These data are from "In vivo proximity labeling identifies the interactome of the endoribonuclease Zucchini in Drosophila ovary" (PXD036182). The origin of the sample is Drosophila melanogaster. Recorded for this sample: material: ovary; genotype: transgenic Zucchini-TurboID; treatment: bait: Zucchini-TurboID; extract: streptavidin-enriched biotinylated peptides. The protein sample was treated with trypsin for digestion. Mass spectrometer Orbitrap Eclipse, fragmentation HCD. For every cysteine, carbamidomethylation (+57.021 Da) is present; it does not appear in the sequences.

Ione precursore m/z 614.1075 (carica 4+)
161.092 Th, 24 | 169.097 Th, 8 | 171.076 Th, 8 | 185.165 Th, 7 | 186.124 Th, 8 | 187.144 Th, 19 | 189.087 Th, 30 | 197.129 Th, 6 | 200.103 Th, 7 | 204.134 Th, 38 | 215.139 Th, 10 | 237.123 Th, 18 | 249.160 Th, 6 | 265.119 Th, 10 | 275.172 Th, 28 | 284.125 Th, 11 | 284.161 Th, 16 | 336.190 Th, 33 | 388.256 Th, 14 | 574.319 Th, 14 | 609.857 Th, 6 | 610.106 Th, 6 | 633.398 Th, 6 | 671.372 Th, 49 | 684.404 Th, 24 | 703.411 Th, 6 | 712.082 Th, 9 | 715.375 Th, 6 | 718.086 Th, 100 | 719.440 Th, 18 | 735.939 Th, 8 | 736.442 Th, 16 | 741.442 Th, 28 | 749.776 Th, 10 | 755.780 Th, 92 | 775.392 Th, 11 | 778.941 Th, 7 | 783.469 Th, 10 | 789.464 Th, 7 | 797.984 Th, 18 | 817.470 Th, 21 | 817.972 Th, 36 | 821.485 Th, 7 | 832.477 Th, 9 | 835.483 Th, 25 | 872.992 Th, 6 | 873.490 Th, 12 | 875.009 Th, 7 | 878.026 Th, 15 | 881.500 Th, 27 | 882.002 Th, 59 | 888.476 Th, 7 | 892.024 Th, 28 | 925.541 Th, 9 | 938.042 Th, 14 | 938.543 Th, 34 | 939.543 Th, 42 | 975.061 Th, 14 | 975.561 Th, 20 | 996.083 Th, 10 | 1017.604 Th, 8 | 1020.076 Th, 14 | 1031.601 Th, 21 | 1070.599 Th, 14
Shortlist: no peptide assigned
Observed mass: 2452.401 Da